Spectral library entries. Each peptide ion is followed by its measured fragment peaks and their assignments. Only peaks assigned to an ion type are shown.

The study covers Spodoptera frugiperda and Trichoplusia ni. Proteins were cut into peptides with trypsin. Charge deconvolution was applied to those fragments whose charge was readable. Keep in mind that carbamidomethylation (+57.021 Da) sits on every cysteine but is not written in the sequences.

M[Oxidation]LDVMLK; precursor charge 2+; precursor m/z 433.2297
129.102	93	y1-H2O
130.086	79	y1-NH3
147.113	100	y1
197.128	18	b2-CH4SO
233.132	31	a2
260.197	43	y2
261.127	24	b2
346.142	15	internal DVM
391.238	13	y3
411.223	13	b4-CH4SO
490.306	8	y4
542.264	11	b5-CH4SO
605.334	18	y5
Match probability: 0.99